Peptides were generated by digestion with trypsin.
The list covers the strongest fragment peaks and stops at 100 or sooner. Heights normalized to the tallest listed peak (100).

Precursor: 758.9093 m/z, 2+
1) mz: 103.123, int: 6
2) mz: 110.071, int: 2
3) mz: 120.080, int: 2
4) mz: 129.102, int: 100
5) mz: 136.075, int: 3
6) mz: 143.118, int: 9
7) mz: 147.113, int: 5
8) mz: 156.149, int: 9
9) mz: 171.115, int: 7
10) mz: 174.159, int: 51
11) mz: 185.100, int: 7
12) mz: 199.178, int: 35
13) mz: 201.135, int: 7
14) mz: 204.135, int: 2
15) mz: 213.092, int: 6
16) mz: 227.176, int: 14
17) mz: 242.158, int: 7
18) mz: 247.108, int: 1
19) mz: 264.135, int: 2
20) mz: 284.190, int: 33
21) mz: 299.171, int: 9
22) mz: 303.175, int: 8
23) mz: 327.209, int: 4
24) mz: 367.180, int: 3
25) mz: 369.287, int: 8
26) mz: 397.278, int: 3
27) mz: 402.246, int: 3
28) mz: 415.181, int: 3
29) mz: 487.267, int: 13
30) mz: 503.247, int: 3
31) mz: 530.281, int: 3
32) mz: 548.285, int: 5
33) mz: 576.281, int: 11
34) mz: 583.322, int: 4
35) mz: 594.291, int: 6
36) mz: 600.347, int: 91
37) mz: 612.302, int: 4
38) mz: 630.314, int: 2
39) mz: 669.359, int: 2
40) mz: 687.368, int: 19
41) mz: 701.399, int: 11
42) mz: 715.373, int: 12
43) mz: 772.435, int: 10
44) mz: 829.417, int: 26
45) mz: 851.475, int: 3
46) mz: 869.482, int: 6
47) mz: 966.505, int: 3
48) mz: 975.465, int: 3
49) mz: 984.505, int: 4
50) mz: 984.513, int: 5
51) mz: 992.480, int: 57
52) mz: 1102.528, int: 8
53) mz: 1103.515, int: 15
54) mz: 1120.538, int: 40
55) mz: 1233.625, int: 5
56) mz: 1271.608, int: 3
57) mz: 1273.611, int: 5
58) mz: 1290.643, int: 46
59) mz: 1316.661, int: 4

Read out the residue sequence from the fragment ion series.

Precursor (2+) at m/z 758.9093: neutral mass 1515.804 Da.

We read the y series from the C-terminus, starting from water plus a proton (19.018):
y2 303.175: +284.157 = a gap (could be Q + R, in either order)
y3 402.246: +99.071 = V
y5 600.347: +198.101 = a gap (could be P + T, in either order)
y6 715.373: +115.026 = D
y7 829.417: +114.044 = N
y8 992.480: +163.063 = Y
y9 1120.538: +128.058 = Q
y10 1233.625: +113.087 = L/I
y11 1290.643: +57.018 = G
From the final y ion to the full peptide (MH+): 226.17 = a mass that would fit L/I + L/I

The b ladder begins at 1.007 (a proton) and is read from the N-terminus:
b2 227.176: +226.169 = a mass that would fit L/I + L/I
b4 397.278: +170.102 = a gap (could be A + V, or G + L/I, in either order)

These singly charged ions give only part of the sequence: [226.169 Da]GLQYND[198.101 Da]V[284.157 Da]. L = Leu or Ile.

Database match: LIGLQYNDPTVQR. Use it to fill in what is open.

226.169 Da is LI, whose residues add up to 226.168.
198.101 Da is PT, whose residues add up to 198.100.
284.157 Da is QR, whose residues add up to 284.160.
The peptide's calculated mass is 1515.805 Da.

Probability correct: 99%
Matched peaks: imm(Y) (136.08), a2 (199.18), b2 (227.18), internal GLQ (299.17), y2 (303.18), a4 (369.29), b4 (397.28), y3 (402.25), y5-NH3 (583.32), y5 (600.35), y6 (715.37), y7 (829.42), y8 (992.48), y9-H2O (1102.53), y9-NH3 (1103.52), y9 (1120.54), y10 (1233.63), y11-NH3 (1273.61), y11 (1290.64)